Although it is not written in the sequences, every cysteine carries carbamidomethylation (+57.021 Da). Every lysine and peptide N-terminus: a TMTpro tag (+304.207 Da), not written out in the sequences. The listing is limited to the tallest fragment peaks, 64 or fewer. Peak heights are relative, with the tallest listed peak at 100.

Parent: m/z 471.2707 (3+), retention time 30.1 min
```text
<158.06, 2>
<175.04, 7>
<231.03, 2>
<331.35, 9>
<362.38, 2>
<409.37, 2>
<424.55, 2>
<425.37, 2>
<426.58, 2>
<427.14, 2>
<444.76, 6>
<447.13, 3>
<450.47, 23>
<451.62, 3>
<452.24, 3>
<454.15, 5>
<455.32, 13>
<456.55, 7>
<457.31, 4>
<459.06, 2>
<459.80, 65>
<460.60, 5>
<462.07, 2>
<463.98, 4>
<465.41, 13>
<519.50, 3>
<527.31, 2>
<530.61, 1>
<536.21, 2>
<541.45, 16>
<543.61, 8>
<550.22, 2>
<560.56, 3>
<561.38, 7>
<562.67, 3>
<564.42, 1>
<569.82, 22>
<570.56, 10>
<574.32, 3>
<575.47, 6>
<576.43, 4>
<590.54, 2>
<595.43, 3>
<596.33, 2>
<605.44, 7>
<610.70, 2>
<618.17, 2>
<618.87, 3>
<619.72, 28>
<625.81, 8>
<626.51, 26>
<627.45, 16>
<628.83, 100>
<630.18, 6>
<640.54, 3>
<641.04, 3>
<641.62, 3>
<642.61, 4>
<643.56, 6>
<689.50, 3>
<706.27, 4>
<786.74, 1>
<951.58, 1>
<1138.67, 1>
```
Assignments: [(331.35, "y3"), (362.38, "b3²⁺"), (465.41, "parent-H2O³⁺"), (541.45, "b6²⁺"), (560.56, "b2"), (561.38, "y5"), (569.82, "b7²⁺"), (619.72, "b8²⁺"), (689.50, "y6"), (951.58, "y8"), (1138.67, "b7")]
Possible peptides:
  RVYQTEGVR (confidence 0.99)
Share of listed intensity explained: 21%
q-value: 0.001
Source protein: Solute carrier family 25 member 33 (Slc25a33, Q3TZX3)
Organism: Mus musculus
Measured neutral mass: 1410.790 Da
Stretches of unproven order: T5-E6

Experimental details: Origin (species): Mus musculus. Sample details: material: retina; mixed conditions: nine mouse strains at 4, 12 and 18 months, both sexes, plus pooled carrier channel. The digesting enzyme was trypsin. Instrument: Orbitrap Eclipse; fragmentation: CID. MS2 resolution: low (0.5 m/z tolerance).